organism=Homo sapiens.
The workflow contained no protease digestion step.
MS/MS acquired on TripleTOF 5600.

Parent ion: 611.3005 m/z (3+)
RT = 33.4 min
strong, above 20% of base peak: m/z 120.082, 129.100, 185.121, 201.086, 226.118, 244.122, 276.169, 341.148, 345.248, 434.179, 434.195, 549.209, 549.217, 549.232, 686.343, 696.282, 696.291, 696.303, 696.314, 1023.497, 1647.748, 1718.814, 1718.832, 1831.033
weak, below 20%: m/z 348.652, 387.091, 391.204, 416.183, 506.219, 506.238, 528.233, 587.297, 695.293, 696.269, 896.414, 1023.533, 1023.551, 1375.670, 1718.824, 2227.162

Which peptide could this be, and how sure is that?
1. IAEFKEAFSLFDKDGD, probability 99%

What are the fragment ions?
120.082 is imm F, 348.652 is y6++, 391.204 is internal FDK, 416.183 is y4-H2O, 434.195 is y4, 506.238 is internal FDKD, 549.217 is y5, 549.232 is y10-NH3++, 686.343 is y12++, 696.282 is y6, 896.414 is y8, 1023.497 is b9, 1647.748 is y14, 1718.814 is y15

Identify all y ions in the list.
y4, y5, y6, y8, y12, y14 and y15.

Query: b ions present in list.
b9.

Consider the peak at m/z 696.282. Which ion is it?
Peak at m/z 696.282, assigned y6: the last 6 residues (FDKDGD), charge 1+.

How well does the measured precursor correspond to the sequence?
With a calculated m/z of 611.2965, the error comes to +6.6 ppm.